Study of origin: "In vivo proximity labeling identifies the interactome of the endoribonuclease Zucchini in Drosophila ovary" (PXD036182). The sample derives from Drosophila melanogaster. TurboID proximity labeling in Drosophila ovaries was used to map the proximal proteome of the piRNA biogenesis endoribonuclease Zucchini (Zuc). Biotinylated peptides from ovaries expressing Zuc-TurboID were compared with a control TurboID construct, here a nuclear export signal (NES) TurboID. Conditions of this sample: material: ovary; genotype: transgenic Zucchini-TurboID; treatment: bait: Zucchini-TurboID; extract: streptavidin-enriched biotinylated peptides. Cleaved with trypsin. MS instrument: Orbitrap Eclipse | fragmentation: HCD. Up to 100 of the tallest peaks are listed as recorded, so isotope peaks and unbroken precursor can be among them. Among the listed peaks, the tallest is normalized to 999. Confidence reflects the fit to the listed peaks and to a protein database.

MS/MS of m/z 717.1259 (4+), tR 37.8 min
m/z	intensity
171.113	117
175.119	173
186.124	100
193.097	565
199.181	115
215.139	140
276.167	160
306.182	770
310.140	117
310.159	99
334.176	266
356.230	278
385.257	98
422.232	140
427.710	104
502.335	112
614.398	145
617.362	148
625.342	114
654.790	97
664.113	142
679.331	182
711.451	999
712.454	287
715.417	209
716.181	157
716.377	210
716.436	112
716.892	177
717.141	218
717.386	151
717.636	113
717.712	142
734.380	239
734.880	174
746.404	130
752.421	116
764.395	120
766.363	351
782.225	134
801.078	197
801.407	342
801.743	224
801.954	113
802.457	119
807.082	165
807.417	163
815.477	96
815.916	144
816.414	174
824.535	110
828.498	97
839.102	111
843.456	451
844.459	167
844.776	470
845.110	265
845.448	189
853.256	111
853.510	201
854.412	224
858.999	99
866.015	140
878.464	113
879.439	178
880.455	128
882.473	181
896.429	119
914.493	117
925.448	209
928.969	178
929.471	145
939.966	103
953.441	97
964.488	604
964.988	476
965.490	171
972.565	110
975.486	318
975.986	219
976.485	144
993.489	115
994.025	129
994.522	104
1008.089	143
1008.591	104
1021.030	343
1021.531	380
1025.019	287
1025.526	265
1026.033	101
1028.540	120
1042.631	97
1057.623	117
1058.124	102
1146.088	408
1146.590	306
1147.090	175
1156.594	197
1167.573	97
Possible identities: {"[Carbamidomethyl]-YLLQGGKVAVVRC[Carbamidomethyl]EELNLSGHFYR": "moderate"}
Labelled peaks: 175.119 = y1; 679.331 = y5; 766.363 = y6; 879.439 = y7; 993.489 = y8; 939.966 = y15²⁺; 975.486 = y16²⁺; 1025.019 = y17²⁺; 1146.088 = y20²⁺; 764.395 = y20³⁺; 807.082 = y21³⁺; 844.776 = y22³⁺; 882.473 = y23³⁺; 334.176 = b2; 880.455 = b15²⁺; 994.025 = b17²⁺; 193.097 = a1; 306.182 = a2; 356.230 = internal GKVA; 807.417 = y21³⁺ iso1; 845.110 = y22³⁺ iso1; 845.448 = y22³⁺ iso2; 975.986 = y16²⁺ iso1; 976.485 = y16²⁺ iso2; 994.522 = b17²⁺ iso1; 1025.526 = y17²⁺ iso1; 1026.033 = y17²⁺ iso2; 1146.590 = y20²⁺ iso1; 1147.090 = y20²⁺ iso2